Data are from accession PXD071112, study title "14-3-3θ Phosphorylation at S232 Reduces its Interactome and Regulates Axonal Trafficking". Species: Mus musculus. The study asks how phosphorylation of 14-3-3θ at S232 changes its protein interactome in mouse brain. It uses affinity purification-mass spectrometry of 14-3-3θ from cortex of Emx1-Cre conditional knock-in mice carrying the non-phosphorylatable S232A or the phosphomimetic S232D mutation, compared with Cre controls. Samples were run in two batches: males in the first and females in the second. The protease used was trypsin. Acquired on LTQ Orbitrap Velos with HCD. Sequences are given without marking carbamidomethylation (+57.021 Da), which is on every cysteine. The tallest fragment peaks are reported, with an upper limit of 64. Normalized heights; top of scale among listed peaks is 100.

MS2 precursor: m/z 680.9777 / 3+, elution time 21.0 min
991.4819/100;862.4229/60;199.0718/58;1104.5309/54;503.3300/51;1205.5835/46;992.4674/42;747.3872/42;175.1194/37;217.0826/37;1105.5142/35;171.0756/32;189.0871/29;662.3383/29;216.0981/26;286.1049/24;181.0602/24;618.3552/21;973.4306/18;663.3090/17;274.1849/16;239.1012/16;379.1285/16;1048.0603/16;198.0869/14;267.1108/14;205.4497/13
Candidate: ESSESTNTTIEDEDTKVR
Reliability: very strong, 99%
Formula: C80H133N23O39
Monoisotopic mass: 2039.9131 Da
Backbone bonds with an ion: 9 of 17
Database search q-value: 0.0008
Species: Mus musculus
Precursor neutral mass: 2039.911 Da
Residues whose order the peaks leave open: E1-S2, S3-T8, T9-I10, T15-K16
What each peak is: y1+ at 175.12, a2+ at 189.09, internal-TN-H2O at 198.09, b2-H2O+ at 199.07, internal-TN at 216.10, b2+ at 217.08, y2+ at 274.18, b3-H2O+ at 286.10, y4+ at 503.33, y5+ at 618.36, y6+ at 747.39, y7+ at 862.42, y8+ at 991.48, y10+ at 1205.58